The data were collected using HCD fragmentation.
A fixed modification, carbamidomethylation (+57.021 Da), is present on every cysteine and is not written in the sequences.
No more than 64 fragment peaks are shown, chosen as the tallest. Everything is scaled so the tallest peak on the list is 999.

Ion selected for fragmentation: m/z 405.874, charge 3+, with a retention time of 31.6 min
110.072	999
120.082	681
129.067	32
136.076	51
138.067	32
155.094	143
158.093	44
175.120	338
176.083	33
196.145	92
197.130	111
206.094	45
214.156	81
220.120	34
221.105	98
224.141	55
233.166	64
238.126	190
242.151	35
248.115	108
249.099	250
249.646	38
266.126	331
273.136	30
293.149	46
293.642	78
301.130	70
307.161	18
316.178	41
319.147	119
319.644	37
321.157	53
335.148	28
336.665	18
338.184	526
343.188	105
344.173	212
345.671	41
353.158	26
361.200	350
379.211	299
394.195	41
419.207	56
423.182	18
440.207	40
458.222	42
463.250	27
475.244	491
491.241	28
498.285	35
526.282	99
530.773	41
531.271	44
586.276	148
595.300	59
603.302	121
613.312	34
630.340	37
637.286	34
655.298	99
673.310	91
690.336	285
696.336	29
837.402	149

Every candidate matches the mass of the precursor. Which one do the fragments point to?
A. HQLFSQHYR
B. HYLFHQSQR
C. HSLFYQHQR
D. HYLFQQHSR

A, peptide HQLFSQHYR. b and y ions matched: 14 for A, 2 for B, 2 for C and 2 for D.

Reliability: confident, 99%
Matched peaks: imm(H) (110.07), imm(F) (120.08), imm(Y) (136.08), y(1)-NH3 (158.09), y(1) (175.12), internal QL-CO (214.16), y(3)++ (238.13), internal QL (242.15), b(2)-H2O (248.12), b(2)-NH3 (249.10), b(2) (266.13), internal HY-CO (273.14), y(4)-NH3++ (293.64), internal HY (301.13), b(5)++ (307.16), y(2)-NH3 (321.16), internal SQH-H2O (335.15), y(5)-H2O++ (336.67), y(2) (338.18), y(5)++ (345.67), internal SQH (353.16), b(3)-H2O (361.20), b(3) (379.21), y(6)++ (419.21), y(3)-NH3 (458.22), y(3) (475.24), a(4) (498.29), b(4) (526.28), y(8)-H2O++ (530.77), y(8)-NH3++ (531.27), y(4)-NH3 (586.28), b(5)-H2O (595.30), y(4) (603.30), b(5) (613.31), y(5)-NH3 (673.31), y(5) (690.34), y(6) (837.40)